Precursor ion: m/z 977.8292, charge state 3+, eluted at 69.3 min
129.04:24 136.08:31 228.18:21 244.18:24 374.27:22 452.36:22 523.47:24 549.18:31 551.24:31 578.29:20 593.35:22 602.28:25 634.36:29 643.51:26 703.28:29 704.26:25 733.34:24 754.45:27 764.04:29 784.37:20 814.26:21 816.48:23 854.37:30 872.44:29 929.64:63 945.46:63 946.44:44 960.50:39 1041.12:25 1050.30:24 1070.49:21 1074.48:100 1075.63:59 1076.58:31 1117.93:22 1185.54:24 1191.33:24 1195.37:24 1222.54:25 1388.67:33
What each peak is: 129.04 y1-H2O, 244.18 y4++, 374.27 y3, 452.36 b4, 551.24 b5, 602.28 y5, 634.36 b12-H2O++, 643.51 b12++, 703.28 y6, 816.48 y7, 854.37 b8, 929.64 b17++, 945.46 y8, 946.44 y8 isotope, 1070.49 b10, 1074.48 y9, 1075.63 y9 isotope, 1191.33 y21++, 1388.67 y12
Likeliest peptide: KPILVSSEESNTEETNVEELTDLNLK (firm)
Modified residues: none; Formula: C124H207N31O50; Backbone bonds with an ion: 13 of 25; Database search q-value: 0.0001

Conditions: Material from Xenopus laevis was analysed. Sample details: material: egg extract; extract: biotinylated H3.3 N-terminal tail peptide pull-down, streptavidin beads. Protease for the digest: trypsin. The peptide ions were fragmented by HCD; the mass spectrometer was Orbitrap Fusion. Fragment tolerance: 0.5 m/z.